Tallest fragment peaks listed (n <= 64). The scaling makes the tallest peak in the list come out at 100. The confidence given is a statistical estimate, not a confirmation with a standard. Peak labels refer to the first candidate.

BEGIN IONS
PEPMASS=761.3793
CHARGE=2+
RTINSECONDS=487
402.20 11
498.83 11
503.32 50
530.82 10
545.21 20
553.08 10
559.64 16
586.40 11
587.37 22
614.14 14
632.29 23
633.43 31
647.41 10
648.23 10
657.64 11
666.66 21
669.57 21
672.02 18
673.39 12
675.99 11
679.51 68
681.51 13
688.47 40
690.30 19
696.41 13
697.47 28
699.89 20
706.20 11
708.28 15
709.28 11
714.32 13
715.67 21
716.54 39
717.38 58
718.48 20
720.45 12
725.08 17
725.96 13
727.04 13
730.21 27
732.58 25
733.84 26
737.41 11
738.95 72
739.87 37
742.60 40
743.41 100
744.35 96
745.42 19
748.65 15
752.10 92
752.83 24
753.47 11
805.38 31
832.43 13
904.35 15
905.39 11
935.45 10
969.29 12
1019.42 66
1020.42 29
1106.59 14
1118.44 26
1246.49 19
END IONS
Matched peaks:
503.32: y4+
717.38: y6+
832.43: y7+
1106.59: y9+
690.30: b6+
805.38: b7+
904.35: b8+
1019.42: b9+
1118.44: b10+
1246.49: b11+
688.47: b12++
752.10: p-H2O++
718.48: y6+ isotope
1020.42: b9+ isotope
Best match: ALAC(cam)HHDVDVKEK (secure, 99%)
PTMs: carbamidomethylation on C4; Molecular formula: C64H104N20O21S; Calculated monoisotopic mass: 1520.7406 Da; Precursor mass error: +2.3 ppm; Bond coverage: 8 of 12; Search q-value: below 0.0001; Protein: Armadillo repeat-containing protein 10 (Armc10, Q9D0L7); Precursor neutral mass: 1520.744 Da

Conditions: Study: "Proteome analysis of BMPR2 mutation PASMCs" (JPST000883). Derived from Mus musculus. Recorded for this sample: material: pulmonary artery smooth muscle cells; treatment: hypoxia. Protease for the digest: trypsin. Instrument = Orbitrap Fusion ETD. Fragment m/z values are accurate only to about 0.5.